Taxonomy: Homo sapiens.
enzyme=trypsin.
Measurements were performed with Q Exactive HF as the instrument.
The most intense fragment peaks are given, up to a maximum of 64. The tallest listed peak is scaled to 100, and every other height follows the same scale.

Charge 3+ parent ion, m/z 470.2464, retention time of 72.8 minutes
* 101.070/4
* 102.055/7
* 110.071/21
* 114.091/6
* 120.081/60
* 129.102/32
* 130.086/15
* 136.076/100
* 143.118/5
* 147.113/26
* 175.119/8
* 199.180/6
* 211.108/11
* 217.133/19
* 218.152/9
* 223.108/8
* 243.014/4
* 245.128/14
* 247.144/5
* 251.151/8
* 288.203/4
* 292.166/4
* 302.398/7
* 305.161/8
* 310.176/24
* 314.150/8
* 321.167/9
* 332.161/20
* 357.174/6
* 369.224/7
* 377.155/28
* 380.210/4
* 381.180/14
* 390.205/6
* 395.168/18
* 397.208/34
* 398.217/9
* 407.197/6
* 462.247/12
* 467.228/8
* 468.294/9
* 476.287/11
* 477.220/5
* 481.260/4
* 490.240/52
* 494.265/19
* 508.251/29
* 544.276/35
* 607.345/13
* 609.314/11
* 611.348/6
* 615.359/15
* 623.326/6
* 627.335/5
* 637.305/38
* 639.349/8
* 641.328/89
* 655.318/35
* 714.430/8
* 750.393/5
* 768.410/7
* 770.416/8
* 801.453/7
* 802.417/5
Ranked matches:
  EQHLFLPFSYK (99%)
PTMs: none; Error: -0.9 ppm; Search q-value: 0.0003; Observed mass: 1407.717 Da; Order not fixed by the main ion series: E1-H3
Fragment matches: 101.070 is imm Q, 102.055 is a1, 110.071 is imm H, 120.081 is imm F, 129.102 is y1-H2O, 130.086 is y1-NH3, 136.076 is imm Y, 147.113 is y1, 217.133 is int(PF-CO), 245.128 is int(PF), 251.151 is int(HL), 292.166 is y2-H2O, 310.176 is y2, 314.150 is int(PFS-H2O), 321.167 is y5²⁺, 332.161 is int(PFS), 377.155 is b3-H2O, 395.168 is b3, 397.208 is y3, 398.217 is int(HLF), 490.240 is b4-H2O, 508.251 is b4, 544.276 is y4, 637.305 is b5-H2O, 641.328 is y5, 655.318 is b5, 750.393 is b6-H2O, 768.410 is b6